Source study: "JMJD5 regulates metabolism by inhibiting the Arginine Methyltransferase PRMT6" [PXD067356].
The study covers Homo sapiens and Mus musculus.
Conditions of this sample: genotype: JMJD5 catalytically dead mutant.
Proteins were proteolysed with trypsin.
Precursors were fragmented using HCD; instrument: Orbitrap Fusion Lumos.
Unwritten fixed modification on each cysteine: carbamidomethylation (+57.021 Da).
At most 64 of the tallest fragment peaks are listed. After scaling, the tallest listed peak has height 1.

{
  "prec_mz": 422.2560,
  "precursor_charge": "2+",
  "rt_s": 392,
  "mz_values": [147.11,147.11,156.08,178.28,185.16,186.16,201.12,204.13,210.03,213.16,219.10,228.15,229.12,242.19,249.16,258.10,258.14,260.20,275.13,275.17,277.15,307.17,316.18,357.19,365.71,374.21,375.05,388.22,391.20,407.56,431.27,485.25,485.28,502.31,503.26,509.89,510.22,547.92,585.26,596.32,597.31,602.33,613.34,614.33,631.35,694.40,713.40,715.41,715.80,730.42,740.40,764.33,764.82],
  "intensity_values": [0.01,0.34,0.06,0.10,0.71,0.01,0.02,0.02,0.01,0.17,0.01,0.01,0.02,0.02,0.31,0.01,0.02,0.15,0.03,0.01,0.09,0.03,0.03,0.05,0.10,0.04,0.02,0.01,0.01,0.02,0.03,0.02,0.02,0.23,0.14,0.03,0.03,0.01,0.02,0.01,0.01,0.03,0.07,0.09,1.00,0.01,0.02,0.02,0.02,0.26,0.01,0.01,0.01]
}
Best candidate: LVEARQK
Confidence: 99%
Alternatives: nothing close
Mass error: +0.1 ppm
Explained intensity: 72%
Neutral mass: 842.497 Da
Residues whose order the peaks leave open: none
Fragment matches:
* 147.11 = y(1)
* 275.17 = y(2)
* 431.27 = y(3)
* 502.31 = y(4)
* 631.35 = y(5)
* 316.18 = y(5)++
* 730.42 = y(6)
* 365.71 = y(6)++
* 213.16 = b(2)
* 258.14 = y(2)-NH3
* 485.28 = y(4)-NH3
* 613.34 = y(5)-H2O
* 614.33 = y(5)-NH3
* 307.17 = y(5)-H2O++
* 713.40 = y(6)-NH3
* 185.16 = a(2)
* 201.12 = VE-CO internal
* 228.15 = AR internal
* 229.12 = VE internal
* 357.19 = EAR internal
* 485.25 = EARQ internal